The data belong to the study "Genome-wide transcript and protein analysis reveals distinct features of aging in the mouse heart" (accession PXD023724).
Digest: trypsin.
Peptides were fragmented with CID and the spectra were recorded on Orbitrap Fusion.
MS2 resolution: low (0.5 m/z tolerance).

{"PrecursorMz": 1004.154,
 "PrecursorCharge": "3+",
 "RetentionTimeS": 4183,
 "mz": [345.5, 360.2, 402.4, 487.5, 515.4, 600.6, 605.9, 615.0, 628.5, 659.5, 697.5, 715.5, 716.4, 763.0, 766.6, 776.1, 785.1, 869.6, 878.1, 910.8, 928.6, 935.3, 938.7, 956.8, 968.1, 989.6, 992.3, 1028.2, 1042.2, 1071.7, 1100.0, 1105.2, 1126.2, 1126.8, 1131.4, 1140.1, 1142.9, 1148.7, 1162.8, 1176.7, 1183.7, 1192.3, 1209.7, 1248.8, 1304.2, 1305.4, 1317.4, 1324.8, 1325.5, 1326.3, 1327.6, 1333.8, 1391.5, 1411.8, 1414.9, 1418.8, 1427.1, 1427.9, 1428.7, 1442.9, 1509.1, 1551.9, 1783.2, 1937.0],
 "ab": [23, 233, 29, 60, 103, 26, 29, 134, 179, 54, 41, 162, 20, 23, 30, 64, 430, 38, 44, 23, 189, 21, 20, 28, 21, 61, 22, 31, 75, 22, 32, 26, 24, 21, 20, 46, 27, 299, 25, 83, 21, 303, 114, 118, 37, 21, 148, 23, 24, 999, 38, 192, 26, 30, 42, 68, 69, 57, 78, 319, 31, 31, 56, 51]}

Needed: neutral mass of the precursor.
First m/z − 1.00728, then × 3: 3009.440 Da.

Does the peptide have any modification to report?
Yes, a TMT 6/10/11-plex tag on the N-terminus.

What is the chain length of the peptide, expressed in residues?
29 amino acid residues.

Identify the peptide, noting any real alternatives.
[TMT6plex]-DGLLSPGSWNGEPGGEGSRPATPSDGAGR
Confidence in the match: secure, 99%

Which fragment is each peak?
360.2 [y4], 402.4 [b2], 487.5 [a3], 515.4 [b3], 615.0 [y13^2], 628.5 [b4], 659.5 [y7], 697.5 [b5-H2O], 715.5 [b5], 716.4 [b5 M+1], 776.1 [y17-H2O^2], 785.1 [y17^2], 869.6 [b7], 878.1 [y19^2], 928.6 [y10], 935.3 [y20^2], 938.7 [b8-H2O], 1028.2 [y21^2], 1042.2 [b19^2], 1071.7 [y22^2], 1126.2 [b21^2], 1148.7 [y24^2], 1176.7 [b22^2], 1192.3 [y25^2], 1248.8 [y26^2], 1317.4 [b25-H2O^2], 1324.8 [y28-H2O^2], 1326.3 [b25^2], 1333.8 [y28^2], 1418.8 [b28^2], 1442.9 [b12]

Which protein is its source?
Junctophilin-2 (Jph2, Q9ET78), residues 497 to 525.

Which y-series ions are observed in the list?
y4, y7, y10, y13, y17, y19, y20, y21, y22, y24, y25, y26 and y28.